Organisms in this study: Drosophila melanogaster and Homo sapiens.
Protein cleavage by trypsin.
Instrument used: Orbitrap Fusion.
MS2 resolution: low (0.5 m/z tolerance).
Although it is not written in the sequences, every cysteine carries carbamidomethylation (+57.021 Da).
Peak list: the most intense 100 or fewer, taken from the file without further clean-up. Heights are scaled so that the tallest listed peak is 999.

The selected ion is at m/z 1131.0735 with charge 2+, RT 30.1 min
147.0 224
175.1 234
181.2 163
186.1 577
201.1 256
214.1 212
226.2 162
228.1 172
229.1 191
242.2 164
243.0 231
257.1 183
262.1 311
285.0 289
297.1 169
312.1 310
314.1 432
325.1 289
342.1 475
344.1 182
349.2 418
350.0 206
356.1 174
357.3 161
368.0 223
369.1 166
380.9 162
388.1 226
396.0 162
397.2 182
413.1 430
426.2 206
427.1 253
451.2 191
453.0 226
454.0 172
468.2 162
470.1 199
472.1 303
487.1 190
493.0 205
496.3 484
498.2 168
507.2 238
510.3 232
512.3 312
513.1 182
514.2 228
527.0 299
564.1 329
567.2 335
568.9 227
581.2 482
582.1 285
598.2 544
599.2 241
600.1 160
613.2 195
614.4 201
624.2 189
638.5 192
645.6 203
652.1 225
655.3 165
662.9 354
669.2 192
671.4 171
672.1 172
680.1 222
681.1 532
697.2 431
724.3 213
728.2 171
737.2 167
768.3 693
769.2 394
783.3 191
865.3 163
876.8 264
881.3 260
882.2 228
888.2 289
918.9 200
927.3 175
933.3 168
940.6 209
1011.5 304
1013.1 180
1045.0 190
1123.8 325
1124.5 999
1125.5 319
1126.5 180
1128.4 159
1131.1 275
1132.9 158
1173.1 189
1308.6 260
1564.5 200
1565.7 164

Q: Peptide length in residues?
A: Peptide length = 22 residues.

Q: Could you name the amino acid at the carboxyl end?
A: R, arginine.

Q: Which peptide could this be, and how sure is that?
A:
#1 GQVNQAVGQAAINELSNAFSSR 90%

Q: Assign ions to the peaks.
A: 175.1 y1 +R, 262.1 y2 +S, 349.2 y3 +S, 496.3 y4 +F, 567.2 y5 +A, 681.1 y6 +N, 768.3 y7 +S, 881.3 y8 +L, 1124.5 y10 +NE, 1308.6 y12 +AI, 186.1 b2 +GQ, 285.0 b3 +V, 527.0 b5 +NQ, 598.2 b6 +A, 697.2 b7 +V, 510.3 b5-NH3, 581.2 b6-NH3, 680.1 b7-NH3, 737.2 b8-NH3, 865.3 b9-NH3, 257.1 a3, 669.2 a7, 599.2 b6+i, 769.2 y7+i, 1125.5 y10+i